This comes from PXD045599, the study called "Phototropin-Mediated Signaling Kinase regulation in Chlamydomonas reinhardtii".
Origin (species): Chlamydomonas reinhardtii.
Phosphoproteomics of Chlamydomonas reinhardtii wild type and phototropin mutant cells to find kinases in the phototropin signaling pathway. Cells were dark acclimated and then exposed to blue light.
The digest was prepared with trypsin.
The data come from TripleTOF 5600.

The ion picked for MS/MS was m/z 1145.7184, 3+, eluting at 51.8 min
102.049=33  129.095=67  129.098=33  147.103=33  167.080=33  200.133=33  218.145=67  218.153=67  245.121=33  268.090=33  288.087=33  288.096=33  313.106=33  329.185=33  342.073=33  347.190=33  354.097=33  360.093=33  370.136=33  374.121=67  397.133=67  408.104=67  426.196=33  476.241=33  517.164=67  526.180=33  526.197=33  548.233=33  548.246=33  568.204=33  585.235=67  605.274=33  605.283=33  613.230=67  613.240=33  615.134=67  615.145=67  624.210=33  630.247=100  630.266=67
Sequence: M[+15.9949]GT[+79.9663]NDLPET[+79.9663]TDDEEGDDDDDDDEDEEEAK 0.45; alternatively M[+15.9949]GT[+79.9663]NDLPETT[+79.9663]DDEEGDDDDDDDEDEEEAK 0.45
Measured neutral mass: 3434.133 Da
Peak identities for the first candidate: 218.153 [y2]; 347.190 [y3]; 476.241 [y4]; 605.274 [y5]; 615.145 [b5]; 329.185 [y3-18]; 288.096 [b3-98]; 517.164 [b5-98]; 630.247 [b6-98]